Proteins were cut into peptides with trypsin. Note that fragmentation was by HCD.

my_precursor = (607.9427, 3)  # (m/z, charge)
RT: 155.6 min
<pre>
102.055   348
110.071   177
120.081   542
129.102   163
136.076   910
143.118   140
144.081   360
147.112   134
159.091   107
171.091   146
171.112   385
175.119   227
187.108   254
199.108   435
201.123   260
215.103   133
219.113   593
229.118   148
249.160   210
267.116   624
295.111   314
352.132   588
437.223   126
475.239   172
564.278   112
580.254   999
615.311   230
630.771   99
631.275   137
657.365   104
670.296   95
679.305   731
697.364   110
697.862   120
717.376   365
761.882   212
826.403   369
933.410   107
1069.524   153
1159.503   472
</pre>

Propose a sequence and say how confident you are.
YMGLPTPEDN(+0.98)LDHYR
Confidence in the match: confident
Runners-up: none close

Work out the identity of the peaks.
y1 175.119
y3 475.239
y7 933.410
y9 1159.503
y9++ 580.254
y10++ 630.771
y11++ 679.305
b2 295.111
b3 352.132
y11-H2O++ 670.296
a2 267.116
int(GL-CO) 143.118
int(GL) 171.112
int(PT) 199.108
int(N(+0.98)L-CO) 201.123
int(N(+0.98)L) 229.118
imm E 102.055
imm H 110.071
imm Y 136.076
y10++ 13C 631.275

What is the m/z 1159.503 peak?
The identity of the m/z 1159.503 peak is y9: the last 9 residues (PEDNLDHYR), charge 1+.